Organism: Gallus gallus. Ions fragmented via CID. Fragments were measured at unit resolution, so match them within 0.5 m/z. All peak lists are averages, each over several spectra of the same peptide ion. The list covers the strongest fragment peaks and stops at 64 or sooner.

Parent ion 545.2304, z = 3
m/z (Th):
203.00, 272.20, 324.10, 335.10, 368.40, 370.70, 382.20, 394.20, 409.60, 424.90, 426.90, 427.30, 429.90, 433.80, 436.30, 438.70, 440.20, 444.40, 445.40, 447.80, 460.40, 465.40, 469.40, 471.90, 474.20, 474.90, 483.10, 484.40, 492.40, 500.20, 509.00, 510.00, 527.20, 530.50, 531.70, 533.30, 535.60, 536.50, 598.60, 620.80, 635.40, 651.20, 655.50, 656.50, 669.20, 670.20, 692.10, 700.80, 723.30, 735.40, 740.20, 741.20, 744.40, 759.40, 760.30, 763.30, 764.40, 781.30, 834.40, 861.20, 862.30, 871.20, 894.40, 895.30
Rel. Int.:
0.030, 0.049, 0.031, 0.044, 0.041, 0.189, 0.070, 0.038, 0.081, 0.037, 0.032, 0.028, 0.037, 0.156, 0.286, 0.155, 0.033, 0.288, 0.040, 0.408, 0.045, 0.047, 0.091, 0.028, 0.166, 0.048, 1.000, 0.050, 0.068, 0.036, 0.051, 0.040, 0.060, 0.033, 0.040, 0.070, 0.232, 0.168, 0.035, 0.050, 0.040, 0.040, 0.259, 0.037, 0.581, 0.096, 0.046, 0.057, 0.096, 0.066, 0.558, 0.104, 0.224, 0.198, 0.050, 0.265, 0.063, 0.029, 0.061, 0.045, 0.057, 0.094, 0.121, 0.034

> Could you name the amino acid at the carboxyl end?
Lysine, symbol K.

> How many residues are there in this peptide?
The peptide has 14 residues.

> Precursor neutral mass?
Computed: 1632.669 Da. Method: (m/z − 1.00728) × 3.

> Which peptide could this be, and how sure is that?
LRDSYGAMADC(cam)C(cam)SK
Assignment confidence: confident
Close rivals: none in contention

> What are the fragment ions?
{"y6++": 370.70, "b7++": 382.20, "y3": 394.20, "y7++": 436.30, "b8-H2O++": 438.70, "b8++": 447.80, "b9-H2O++": 474.20, "b9++": 483.10, "y9++": 500.20, "b11++": 620.80, "b5": 635.40, "y5-H2O": 651.20, "y5": 669.20, "y5 isotope": 670.20, "b12++": 700.80, "y6": 740.20, "y6 isotope": 741.20, "b13++": 744.40, "b7": 763.30, "b7 isotope": 764.40, "y7": 871.20, "b8": 894.40, "b8 isotope": 895.30}